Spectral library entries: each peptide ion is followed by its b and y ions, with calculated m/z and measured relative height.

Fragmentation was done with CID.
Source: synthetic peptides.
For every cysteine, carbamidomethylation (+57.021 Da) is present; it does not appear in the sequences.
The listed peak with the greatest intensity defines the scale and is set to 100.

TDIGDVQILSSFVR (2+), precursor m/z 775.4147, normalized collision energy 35
217.082	1	b2
274.187	5	y2
330.166	5	b3
387.187	3	b4
411.248	1	y7^2+
421.256	16	y3
475.277	1	y8^2+
502.214	13	b5
508.288	43	y4
524.811	1	y9^2+
582.325	1	y10^2+
595.320	100	y5
601.283	34	b6
610.835	1	y11^2+
708.404	92	y6
729.341	22	b7
821.488	55	y7
842.425	44	b8
949.547	89	y8
955.509	44	b9
1042.542	16	b10
1048.615	27	y9
1129.573	5	b11
1163.642	10	y10
1220.663	35	y11
1276.642	3	b12
1333.747	3	y12
1375.710	5	b13
1448.774	1	y13

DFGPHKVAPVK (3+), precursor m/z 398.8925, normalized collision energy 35
147.113	2	y1
172.121	1	y3^2+
207.639	1	y4^2+
246.181	1	y2
257.173	1	y5^2+
263.103	8	b2
320.124	1	b3
321.221	4	y6^2+
341.669	1	b6^2+
343.234	5	y3
389.750	7	y7^2+
391.203	1	b7^2+
414.271	3	y4
426.722	2	b8^2+
466.787	100	y9^2+
475.248	1	b9^2+
513.340	3	y5
524.782	6	b10^2+
540.322	2	y10^2+
554.236	2	b5
641.434	1	y6
682.331	1	b6
778.493	1	y7
781.399	1	b7
852.436	1	b8
932.568	1	y9
949.489	1	b9

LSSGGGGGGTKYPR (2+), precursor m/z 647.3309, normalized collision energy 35
201.123	2	b2
272.172	20	y2
288.155	1	b3
345.177	1	b4
389.714	1	y7^2+
402.198	1	b5
418.225	3	y8^2+
430.217	1	b11^2+
435.235	24	y3
446.735	7	y9^2+
459.220	1	b6
475.246	12	y10^2+
503.757	29	y11^2+
516.241	1	b7
547.273	100	y12^2+
560.275	1	b13^2+
563.330	6	y4
573.263	3	b8
590.789	61	y13^2+
630.284	6	b9
664.378	5	y5
721.399	7	y6
731.332	2	b10
778.421	10	y7
835.442	13	y8
859.427	8	b11
892.464	13	y9
949.485	11	y10
1006.506	12	y11
1022.490	17	b12
1093.538	10	y12
1119.543	2	b13
1180.571	1	y13

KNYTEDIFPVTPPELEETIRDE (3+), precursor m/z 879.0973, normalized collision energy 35
263.087	1	y2
317.164	1	y5^2+
376.167	1	b6^2+
406.208	1	b3
419.188	4	y3
446.206	1	y7^2+
506.243	1	b8^2+
507.256	1	b4
532.273	2	y4
554.769	3	b9^2+
567.270	1	y9^2+
604.303	2	b10^2+
615.796	1	y10^2+
633.320	4	y5
636.299	1	b5
654.827	4	b11^2+
664.322	100	y11^2+
703.354	2	b12^2+
714.846	18	y12^2+
751.326	1	b6
762.363	3	y6
764.380	1	y13^2+
812.907	54	y14^2+
816.401	2	b14^2+
864.410	10	b7
886.441	1	y15^2+
891.405	3	y7
942.983	1	y16^2+
1000.497	1	y17^2+
1001.986	1	b17^2+
1004.490	2	y8
1011.478	31	b8
1052.510	2	b18^2+
1109.052	4	b19^2+
1115.542	1	y19^2+
1133.532	1	y9
1187.102	11	b20^2+
1197.073	1	y20^2+
1207.599	8	b10
1230.585	5	y10
1244.616	3	b21^2+
1308.647	27	b11
1327.638	23	y11
1405.700	1	b12
1428.685	3	y12
1527.754	1	y13
1624.807	1	y14
1771.875	1	y15
1873.922	1	b16

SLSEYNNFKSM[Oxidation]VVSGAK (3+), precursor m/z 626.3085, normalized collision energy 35
201.123	4	b2
218.150	1	y2
231.140	1	y5^2+
275.171	1	y3
280.674	1	y6^2+
288.155	1	b3
354.191	1	y7^2+
362.203	1	y4
417.198	1	b4
461.755	2	y9^2+
535.289	1	y10^2+
542.259	1	b9^2+
560.340	4	y6
580.261	1	b5
585.775	2	b10^2+
592.311	2	y11^2+
649.332	4	y12^2+
659.293	1	b11^2+
694.304	1	b6
707.376	1	y7
708.827	1	b12^2+
730.864	11	y13^2+
758.361	1	b13^2+
794.408	2	y8
795.385	9	y14^2+
801.877	1	b14^2+
808.347	1	b7
830.388	3	b15^2+
838.901	100	y15^2+
895.443	1	y16^2+
922.503	1	y9
955.416	1	b8
1083.510	1	b9

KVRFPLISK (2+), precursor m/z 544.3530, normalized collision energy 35
228.171	2	b2
234.145	45	y2
266.174	1	b4^2+
279.186	1	y5^2+
347.229	12	y3
371.242	12	b6^2+
384.272	8	b3
427.784	48	b7^2+
430.771	9	y7^2+
460.313	5	y4
471.300	34	b8^2+
480.305	60	y8^2+
531.340	15	b4
557.366	6	y5
628.393	4	b5
704.434	8	y6
741.477	30	b6
854.561	100	b7
860.535	8	y7
941.593	21	b8
959.604	22	y8

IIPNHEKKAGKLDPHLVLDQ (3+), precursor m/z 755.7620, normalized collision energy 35
227.175	2	b2
262.103	3	y2
324.228	1	b3
352.690	1	b6^2+
375.187	5	y3
411.229	1	y7^2+
438.271	1	b4
474.256	2	y4
480.785	1	b8^2+
516.303	1	b9^2+
525.285	1	y9^2+
544.814	1	b10^2+
575.330	1	b5
587.340	2	y5
589.332	1	y10^2+
608.862	7	b11^2+
617.843	2	y11^2+
653.362	2	y12^2+
665.404	5	b12^2+
704.373	4	b6
717.409	2	y13^2+
722.917	100	b13^2+
771.444	2	b14^2+
781.457	3	y14^2+
821.452	49	y7
839.973	7	b15^2+
845.978	1	y15^2+
896.515	16	b16^2+
914.507	4	y16^2+
936.479	5	y8
946.049	26	b17^2+
960.562	3	b8
971.529	3	y17^2+
1002.591	22	b18^2+
1020.055	72	y18^2+
1031.600	2	b9
1049.563	3	y9
1060.105	28	b19^2+
1076.597	1	y19^2+
1088.621	1	b10
1177.658	1	y10
1216.716	1	b11
1234.679	1	y11
1305.716	1	y12
1329.800	1	b12
1433.811	1	y13
1444.827	1	b13
1561.906	1	y14
1792.023	1	b16